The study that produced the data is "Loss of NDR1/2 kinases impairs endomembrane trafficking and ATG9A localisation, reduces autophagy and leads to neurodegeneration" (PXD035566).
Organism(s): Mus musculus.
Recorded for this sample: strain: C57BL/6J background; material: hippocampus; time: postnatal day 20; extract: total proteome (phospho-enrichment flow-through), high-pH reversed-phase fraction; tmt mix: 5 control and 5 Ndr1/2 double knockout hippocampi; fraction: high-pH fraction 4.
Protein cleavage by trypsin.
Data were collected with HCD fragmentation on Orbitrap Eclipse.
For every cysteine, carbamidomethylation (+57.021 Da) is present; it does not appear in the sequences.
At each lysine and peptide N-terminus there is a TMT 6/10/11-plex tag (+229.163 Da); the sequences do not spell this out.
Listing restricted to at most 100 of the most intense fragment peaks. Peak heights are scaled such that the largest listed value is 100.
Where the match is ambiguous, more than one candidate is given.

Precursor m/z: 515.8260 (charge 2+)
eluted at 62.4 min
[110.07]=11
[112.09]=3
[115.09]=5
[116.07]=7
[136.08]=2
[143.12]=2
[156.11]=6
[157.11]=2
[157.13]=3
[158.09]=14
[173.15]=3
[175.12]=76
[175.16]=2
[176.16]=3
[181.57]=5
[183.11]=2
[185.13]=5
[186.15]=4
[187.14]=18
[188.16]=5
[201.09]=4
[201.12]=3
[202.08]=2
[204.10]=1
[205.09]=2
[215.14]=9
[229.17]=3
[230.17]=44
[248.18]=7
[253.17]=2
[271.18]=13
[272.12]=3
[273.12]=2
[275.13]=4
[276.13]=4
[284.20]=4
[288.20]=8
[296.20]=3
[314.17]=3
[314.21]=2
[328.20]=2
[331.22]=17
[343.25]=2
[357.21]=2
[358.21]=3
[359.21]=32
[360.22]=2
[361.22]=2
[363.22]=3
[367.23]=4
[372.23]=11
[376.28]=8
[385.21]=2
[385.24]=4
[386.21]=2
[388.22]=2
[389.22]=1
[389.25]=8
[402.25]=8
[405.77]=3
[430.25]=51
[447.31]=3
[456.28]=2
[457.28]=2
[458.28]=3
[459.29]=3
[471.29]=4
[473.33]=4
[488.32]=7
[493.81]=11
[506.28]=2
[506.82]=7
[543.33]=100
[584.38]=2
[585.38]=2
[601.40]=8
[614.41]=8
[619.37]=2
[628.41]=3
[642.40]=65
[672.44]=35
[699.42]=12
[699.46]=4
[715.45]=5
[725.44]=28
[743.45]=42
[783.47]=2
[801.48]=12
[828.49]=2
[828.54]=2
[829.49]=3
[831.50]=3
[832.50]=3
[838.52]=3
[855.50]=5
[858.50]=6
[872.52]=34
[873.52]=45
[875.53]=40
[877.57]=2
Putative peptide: EALVTIR
Conf.: highly likely, 95%
Molecular formula: C43[13C]4H84N11[15N]O13 | Monoisotopic mass: 1029.6385 Da | Explained intensity: 66% | Bond coverage: 6 of 6 | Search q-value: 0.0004 | Order not shown by the fragments: none
Fragment matches:
m/z 112.09: immonium R-17
m/z 157.11: y1-18
m/z 157.13: AL-28 internal
m/z 158.09: y1-17
m/z 175.12: y1
m/z 183.11: VT-18 internal
m/z 185.13: AL internal
m/z 187.14: TI-28 internal
m/z 201.12: VT internal
m/z 215.14: TI internal
m/z 230.17: whole tag
m/z 271.18: y2-17
m/z 284.20: ALV internal
m/z 288.20: y2
m/z 296.20: LVT-18 internal
m/z 314.21: LVT internal
m/z 331.22: a1
m/z 359.21: b1
m/z 372.23: y3-17
m/z 385.24: ALVT internal
m/z 389.25: y3
m/z 402.25: a2
m/z 430.25: b2
m/z 471.29: y4-17
m/z 488.32: y4
m/z 506.82: precursor-18(2+)
m/z 543.33: b3
m/z 584.38: y5-17
m/z 601.40: y5
m/z 614.41: a4
m/z 642.40: b4
m/z 672.44: y6
m/z 715.45: a5
m/z 725.44: b5-18
m/z 743.45: b5
m/z 838.52: b6-18